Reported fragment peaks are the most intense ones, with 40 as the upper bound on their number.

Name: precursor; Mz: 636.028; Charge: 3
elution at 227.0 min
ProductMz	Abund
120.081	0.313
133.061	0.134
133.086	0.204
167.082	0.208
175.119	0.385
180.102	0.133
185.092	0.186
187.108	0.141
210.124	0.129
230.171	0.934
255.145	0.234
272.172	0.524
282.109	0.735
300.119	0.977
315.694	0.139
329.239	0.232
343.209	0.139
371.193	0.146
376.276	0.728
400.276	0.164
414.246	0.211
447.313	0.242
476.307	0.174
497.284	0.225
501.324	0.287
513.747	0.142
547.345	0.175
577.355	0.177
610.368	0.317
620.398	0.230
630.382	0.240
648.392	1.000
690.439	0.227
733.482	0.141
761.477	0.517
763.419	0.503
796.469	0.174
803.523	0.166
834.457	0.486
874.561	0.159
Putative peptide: (tmt)-VFATDAIVSVIM(ox)AAPR (prob. 99%)
Explained intensity: 52%
Precursor neutral mass: 1905.062 Da
Fragment matches: 120.081 imm. F, 175.119 y1, 230.171 cleaved tag, 255.145 y2-17, 272.172 y2, 329.239 b1, 343.209 y3, 414.246 y4, 476.307 b2, 497.284 y5-64, 547.345 b3, 610.368 y6-64, 620.398 a4, 630.382 b4-18, 648.392 b4, 763.419 b5, 796.469 y8-64, 834.457 b6

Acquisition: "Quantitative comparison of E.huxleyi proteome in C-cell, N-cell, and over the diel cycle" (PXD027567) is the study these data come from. Sample organism: Emiliania huxleyi. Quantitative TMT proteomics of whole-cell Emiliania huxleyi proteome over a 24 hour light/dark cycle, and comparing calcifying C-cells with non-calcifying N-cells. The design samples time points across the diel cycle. The protease used was trypsin. Instrument: Q Exactive HF (fragmentation by HCD).